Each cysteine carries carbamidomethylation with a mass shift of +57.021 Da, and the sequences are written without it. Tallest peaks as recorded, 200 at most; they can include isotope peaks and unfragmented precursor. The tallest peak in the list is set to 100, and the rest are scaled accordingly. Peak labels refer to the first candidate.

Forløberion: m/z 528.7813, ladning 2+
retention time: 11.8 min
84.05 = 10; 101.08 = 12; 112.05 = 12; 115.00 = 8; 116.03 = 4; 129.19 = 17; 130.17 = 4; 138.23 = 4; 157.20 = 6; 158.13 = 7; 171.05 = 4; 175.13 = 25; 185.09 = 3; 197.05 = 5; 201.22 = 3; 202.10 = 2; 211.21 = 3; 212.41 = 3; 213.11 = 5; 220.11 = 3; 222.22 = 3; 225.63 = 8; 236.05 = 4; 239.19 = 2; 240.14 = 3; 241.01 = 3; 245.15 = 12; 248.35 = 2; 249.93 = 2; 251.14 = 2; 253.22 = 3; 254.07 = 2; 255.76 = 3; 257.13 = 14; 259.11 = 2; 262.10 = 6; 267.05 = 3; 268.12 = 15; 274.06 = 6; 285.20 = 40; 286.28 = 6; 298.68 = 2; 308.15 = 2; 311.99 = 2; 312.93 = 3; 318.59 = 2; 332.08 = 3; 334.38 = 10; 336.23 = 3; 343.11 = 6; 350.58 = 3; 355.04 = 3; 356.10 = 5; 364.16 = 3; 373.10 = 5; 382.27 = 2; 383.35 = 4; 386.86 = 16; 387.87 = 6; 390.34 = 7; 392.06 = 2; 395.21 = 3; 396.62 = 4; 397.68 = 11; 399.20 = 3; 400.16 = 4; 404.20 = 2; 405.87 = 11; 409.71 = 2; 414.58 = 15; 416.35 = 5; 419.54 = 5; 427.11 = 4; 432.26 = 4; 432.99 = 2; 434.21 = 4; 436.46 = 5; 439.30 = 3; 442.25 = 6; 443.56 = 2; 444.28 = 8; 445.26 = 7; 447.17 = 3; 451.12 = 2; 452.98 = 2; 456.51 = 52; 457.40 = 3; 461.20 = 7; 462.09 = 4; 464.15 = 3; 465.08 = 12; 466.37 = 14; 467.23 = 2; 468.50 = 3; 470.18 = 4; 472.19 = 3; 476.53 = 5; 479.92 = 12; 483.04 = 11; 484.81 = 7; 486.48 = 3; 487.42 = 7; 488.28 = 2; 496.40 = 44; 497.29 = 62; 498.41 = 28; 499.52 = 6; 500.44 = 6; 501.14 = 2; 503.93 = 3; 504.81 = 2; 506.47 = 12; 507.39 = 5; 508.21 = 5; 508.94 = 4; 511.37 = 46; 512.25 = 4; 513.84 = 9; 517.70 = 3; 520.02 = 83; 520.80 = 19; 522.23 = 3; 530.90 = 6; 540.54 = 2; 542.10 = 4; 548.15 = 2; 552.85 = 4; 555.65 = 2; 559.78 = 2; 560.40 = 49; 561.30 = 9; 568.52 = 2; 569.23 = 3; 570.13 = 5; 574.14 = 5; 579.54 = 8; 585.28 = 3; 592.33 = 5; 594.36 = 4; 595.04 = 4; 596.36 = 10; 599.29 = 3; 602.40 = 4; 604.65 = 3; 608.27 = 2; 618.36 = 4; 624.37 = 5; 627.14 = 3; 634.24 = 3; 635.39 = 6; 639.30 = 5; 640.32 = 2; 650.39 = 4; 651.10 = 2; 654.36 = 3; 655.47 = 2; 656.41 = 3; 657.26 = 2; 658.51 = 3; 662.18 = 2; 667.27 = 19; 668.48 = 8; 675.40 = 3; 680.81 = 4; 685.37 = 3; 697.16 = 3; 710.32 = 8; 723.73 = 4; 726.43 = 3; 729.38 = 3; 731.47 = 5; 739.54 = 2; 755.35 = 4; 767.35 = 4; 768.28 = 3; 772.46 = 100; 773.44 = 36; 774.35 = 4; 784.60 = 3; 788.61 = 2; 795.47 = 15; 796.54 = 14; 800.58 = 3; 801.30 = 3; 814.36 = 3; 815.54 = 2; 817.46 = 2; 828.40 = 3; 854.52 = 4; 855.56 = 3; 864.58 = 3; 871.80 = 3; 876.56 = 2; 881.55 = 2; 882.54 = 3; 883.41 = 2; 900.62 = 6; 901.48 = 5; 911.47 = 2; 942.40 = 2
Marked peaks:
| m/z | ion |
|---|---|
| 175.13 | y1 +R |
| 390.34 | y3 +QS |
| 560.40 | y5 +VA |
| 675.40 | y6 +D |
| 772.46 | y7 +P |
| 386.86 | y7++ |
| 465.08 | y8++ +R |
| 129.19 | b2 +GA |
| 285.20 | b3 +R |
| 382.27 | b4 +P |
| 497.29 | b5 +D |
| 596.36 | b6 +V |
| 667.27 | b7 +A |
| 334.38 | b7++ |
| 795.47 | b8 +Q |
| 882.54 | b9 +S |
| 245.15 | y2-NH3 |
| 444.28 | y4-NH3 |
| 112.05 | b2-NH3 |
| 268.12 | b3-NH3 |
| 650.39 | b7-NH3 |
| 101.08 | a2 |
| 257.13 | a3 |
| 520.02 | precursor-H2O++ |
| 498.41 | b5 M+1 |
| 561.30 | y5 M+1 |
| 773.44 | y7 M+1 |
Possible identities:
* GARPDVAQSR	99%
Explained intensity: 42%; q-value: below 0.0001; From protein: NUP210 Ig-like domain-containing protein (TGME49_297745, S8GJZ6); Location: 3457-3466; Taxon: Toxoplasma gondii; Observed mass: 1055.548 Da; Residues whose order the peaks leave open: G1-A2

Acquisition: organism=Toxoplasma gondii. The peptides come from proteins digested with trypsin. Measured on Orbitrap Eclipse. Fragment tolerance: 0.5 m/z.